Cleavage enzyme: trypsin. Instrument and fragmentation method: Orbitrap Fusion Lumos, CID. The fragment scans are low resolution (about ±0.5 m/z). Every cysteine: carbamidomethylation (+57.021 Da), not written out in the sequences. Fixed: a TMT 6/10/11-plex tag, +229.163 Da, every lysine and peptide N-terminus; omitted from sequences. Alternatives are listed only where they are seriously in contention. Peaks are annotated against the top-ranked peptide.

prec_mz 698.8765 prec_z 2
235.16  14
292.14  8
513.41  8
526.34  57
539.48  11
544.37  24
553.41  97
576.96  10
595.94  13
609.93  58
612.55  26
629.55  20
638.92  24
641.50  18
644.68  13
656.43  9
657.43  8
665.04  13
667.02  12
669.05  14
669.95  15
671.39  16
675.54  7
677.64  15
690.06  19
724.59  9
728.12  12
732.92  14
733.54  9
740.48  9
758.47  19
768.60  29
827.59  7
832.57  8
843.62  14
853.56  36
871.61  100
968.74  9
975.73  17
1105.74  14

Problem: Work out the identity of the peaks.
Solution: b6 (871.61); b8++ (553.41); b9++ (609.93); y4 (526.34); y7 (853.56); b3 (544.37); a4 (629.55); b5 (758.47); precursor-H2O++ (690.06); a6 (843.62); b8 (1105.74); y6 (740.48); b7 (968.74); b4 (657.43); y2 (292.14)

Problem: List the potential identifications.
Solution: AQDITLPHLC 99%

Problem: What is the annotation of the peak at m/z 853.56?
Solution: You are looking at y7 at m/z 853.56, which corresponds to the last 7 residues (ITLPHLC), charge 1+.

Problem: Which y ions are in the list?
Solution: y2, y4, y6 and y7.